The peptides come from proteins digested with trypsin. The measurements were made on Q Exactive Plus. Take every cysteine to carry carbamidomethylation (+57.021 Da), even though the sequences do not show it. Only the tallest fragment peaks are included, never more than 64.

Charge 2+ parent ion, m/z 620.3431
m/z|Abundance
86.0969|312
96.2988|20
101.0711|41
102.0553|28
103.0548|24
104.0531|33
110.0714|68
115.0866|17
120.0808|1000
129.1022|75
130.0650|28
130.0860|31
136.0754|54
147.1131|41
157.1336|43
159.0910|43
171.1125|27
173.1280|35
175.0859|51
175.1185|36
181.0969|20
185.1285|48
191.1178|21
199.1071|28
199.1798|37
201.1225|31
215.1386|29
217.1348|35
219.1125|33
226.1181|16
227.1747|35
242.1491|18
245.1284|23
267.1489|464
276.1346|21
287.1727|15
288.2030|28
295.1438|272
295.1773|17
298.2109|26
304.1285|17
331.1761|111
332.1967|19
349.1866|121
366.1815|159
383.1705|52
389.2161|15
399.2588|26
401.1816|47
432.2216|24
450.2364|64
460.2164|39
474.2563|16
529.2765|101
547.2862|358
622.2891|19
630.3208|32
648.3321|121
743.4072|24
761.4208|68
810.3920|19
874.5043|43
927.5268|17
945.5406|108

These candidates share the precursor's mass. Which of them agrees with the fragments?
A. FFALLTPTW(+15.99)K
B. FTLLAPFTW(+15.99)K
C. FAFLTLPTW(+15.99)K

A, that is, FFALLTPTW(+15.99)K.

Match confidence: 0.90
Interpreted peaks: 86.0969 -> imm. L/I | 120.0808 -> imm. F | 129.1022 -> y1-18 | 130.0860 -> y1-17 | 147.1131 -> y1 | 157.1336 -> int(AL-28) | 159.0910 -> imm. W | 171.1125 -> int(TP-28) | 181.0969 -> int(TP-18) | 185.1285 -> int(AL) | 191.1178 -> int(FA-28) | 199.1071 -> int(TP) | 199.1798 -> int(LL-28) | 215.1386 -> int(LT) | 219.1125 -> int(FA) | 227.1747 -> int(LL) | 267.1489 -> a2 | 276.1346 -> int(TW(+15.99)-28) | 295.1438 -> b2 | 298.2109 -> int(ALL) | 304.1285 -> int(TW(+15.99)) | 331.1761 -> y2-18 | 332.1967 -> int(FAL) | 349.1866 -> y2 | 366.1815 -> b3 | 383.1705 -> int(PTW(+15.99)-18) | 399.2588 -> int(ALLT) | 401.1816 -> int(PTW(+15.99)) | 432.2216 -> y3-18 | 450.2364 -> y3 | 529.2765 -> y4-18 | 547.2862 -> y4 | 630.3208 -> y5-18 | 648.3321 -> y5 | 743.4072 -> y6-18 | 761.4208 -> y6 | 874.5043 -> y7 | 927.5268 -> y8-18 | 945.5406 -> y8